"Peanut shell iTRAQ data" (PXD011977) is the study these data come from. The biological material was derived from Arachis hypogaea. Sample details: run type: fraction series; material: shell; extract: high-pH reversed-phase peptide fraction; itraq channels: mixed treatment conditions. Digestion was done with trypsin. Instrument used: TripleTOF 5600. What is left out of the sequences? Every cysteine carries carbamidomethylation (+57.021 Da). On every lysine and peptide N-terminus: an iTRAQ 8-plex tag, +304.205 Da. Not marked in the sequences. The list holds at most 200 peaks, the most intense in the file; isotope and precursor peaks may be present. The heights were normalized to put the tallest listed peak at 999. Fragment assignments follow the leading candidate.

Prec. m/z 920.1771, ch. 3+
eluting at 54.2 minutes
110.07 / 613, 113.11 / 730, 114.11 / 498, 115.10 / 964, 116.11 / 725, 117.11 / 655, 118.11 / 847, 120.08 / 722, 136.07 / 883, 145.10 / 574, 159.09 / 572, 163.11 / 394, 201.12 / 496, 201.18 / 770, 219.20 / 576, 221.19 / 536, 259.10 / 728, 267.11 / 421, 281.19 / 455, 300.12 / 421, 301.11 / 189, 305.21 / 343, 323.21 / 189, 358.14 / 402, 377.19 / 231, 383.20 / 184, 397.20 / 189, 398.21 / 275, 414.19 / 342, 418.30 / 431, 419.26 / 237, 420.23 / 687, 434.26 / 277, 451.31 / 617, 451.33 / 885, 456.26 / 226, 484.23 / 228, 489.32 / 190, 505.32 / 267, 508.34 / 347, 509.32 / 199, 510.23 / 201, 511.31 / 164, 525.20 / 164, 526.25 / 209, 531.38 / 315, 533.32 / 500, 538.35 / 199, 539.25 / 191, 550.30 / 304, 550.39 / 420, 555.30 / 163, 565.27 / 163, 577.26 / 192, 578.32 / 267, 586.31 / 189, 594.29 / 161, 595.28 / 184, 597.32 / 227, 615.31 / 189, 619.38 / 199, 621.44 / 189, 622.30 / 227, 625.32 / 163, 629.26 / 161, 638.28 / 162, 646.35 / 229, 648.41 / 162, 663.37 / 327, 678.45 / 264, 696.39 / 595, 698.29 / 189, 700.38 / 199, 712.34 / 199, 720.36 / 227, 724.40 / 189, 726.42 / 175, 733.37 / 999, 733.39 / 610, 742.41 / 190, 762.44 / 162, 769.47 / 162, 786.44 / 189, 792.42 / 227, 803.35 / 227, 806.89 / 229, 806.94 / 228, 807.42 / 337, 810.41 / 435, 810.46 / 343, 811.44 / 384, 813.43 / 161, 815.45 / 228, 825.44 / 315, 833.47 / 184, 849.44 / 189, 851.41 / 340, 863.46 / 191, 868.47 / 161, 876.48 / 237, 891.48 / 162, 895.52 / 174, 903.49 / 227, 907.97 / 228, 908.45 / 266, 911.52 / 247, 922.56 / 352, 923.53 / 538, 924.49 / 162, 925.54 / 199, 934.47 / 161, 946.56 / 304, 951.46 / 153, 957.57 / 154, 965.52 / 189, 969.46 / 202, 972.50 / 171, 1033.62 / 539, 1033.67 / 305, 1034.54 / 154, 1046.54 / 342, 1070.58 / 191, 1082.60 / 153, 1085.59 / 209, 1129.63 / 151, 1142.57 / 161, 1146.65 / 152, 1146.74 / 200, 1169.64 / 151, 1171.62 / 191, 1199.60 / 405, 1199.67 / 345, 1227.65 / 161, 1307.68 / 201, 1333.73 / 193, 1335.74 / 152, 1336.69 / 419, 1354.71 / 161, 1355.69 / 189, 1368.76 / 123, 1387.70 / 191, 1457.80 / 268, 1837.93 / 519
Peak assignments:
733.37,b9++
115.10,reporter ion
136.07,imm. Y
118.11,reporter ion
113.11,reporter ion
116.11,reporter ion
420.23,b1+
117.11,reporter ion
451.31,y1+
110.07,imm. H
696.39,b3+
1033.62,y7+
923.53,b5+
533.32,b2+
114.11,reporter ion
550.39,y2+
1336.69,b8+
1199.60,b7+
305.21,whole tag
505.32,a2+
806.89,b10++
792.42,b4-H2O+
1070.58,b6+
1171.62,a7+
895.52,a5+
First choice: DIYNIFEHEFLPSDLAVK 0.99
Molecular formula: C115[13C]14H196N28[15N]2O36
Precursor error: +9.3 ppm
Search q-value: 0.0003
Protein match: Eukaryotic translation initiation factor 3 subunit A (Ahy_B06g081995, A0A444YMJ1)
Location: 396-413
Taxon: Arachis hypogaea
Order not shown by the fragments: N4-I5, P12-A16